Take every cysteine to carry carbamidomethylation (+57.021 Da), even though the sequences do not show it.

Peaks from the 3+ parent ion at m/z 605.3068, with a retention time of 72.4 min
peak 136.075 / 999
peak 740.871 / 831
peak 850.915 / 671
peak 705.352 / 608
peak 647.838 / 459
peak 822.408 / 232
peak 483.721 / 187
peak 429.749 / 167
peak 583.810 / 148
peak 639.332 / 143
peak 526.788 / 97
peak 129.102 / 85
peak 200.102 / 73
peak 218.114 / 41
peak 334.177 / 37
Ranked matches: {"LGYADQNGHPYRPIGR": "very high"}
PTMs: none
Molecular formula: C80H120N26O23
Error: -1.9 ppm
Matched intensity: 92%
Bond coverage: 8 of 15
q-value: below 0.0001
Protein match: Membrane-bound lytic murein transglycosylase A (PP_4971, Q88D56)
Location: 227-242
Species: Pseudomonas putida
Peak assignments: 136.075: imm Y, 740.871: y13++, 850.915: y15++, 705.352: y12++, 647.838: y11++, 822.408: y14++, 429.749: y7++, 583.810: y10++, 639.332: y11-NH3++, 526.788: y9++, 334.177: b3

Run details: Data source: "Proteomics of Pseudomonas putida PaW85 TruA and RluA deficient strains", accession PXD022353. Sample from Pseudomonas putida KT2440. The sample: strain: PaW85 (KT2440 isogenic); material: whole cells; genotype: truA deletion; medium: M9 glucose + casamino acids; time: mid-log phase. enzyme=trypsin. Instrument used: LTQ Orbitrap XL.